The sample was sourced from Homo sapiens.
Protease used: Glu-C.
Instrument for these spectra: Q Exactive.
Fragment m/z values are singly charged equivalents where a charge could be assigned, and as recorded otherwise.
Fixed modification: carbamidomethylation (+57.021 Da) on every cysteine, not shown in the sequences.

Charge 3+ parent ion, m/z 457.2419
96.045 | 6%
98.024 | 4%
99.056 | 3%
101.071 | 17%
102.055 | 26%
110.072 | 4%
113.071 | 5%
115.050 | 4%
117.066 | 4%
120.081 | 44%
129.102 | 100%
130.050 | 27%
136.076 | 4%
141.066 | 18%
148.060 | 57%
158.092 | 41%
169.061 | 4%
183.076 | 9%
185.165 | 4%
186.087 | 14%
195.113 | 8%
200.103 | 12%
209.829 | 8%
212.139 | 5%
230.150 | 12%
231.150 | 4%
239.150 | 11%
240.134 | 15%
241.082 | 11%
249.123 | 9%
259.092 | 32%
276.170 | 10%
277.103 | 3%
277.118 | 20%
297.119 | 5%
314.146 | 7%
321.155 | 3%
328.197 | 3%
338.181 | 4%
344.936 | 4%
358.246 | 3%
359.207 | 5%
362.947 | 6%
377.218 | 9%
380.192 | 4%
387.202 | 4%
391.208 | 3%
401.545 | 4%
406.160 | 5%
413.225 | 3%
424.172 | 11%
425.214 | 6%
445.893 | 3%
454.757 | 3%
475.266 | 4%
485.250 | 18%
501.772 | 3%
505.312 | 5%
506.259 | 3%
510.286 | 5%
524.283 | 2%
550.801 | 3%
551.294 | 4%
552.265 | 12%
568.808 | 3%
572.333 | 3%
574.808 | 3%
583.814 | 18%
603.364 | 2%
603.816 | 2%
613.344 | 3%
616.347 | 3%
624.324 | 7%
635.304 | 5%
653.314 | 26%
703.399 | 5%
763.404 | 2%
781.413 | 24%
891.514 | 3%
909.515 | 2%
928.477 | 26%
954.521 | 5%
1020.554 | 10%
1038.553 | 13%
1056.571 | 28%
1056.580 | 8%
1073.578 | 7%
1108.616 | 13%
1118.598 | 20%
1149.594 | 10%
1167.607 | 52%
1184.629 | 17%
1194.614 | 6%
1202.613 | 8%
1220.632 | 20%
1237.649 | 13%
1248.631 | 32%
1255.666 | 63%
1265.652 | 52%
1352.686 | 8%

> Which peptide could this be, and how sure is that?
#1 NAQKFKTKFEE: 0.99

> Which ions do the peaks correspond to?
101.071 → Q immonium
102.055 → E immonium
120.081 → F immonium
130.050 → y1-H2O
148.060 → y1
158.092 → a2
169.061 → b2-NH3
186.087 → b2
200.103 → internal-AQ
212.139 → internal-KT-H2O
230.150 → internal-KT
249.123 → internal-FE-CO
259.092 → y2-H2O
276.170 → internal-KF
277.103 → y2
277.118 → internal-FE
297.119 → b3-NH3
314.146 → b3
328.197 → internal-AQK
358.246 → internal-KTK
359.207 → b6++
377.218 → internal-FKT
391.208 → y6++
406.160 → y3-H2O
424.172 → y3
425.214 → b4-NH3
475.266 → internal-AQKF
505.312 → internal-KFKT
506.259 → internal-TKFE
552.265 → y4
583.814 → y9-H2O++
635.304 → y5-H2O
653.314 → y5
763.404 → y6-H2O
781.413 → y6
928.477 → y7
1038.553 → y8-H2O
1056.571 → y8
1167.607 → y9-NH3
1184.629 → y9
1237.649 → y10-H2O
1255.666 → y10

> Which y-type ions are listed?
y1, y2, y3, y4, y5, y6, y7, y8, y9 and y10.

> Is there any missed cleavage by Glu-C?
Number missed: 1, directly after E10.

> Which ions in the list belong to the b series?
b2, b3 and b6.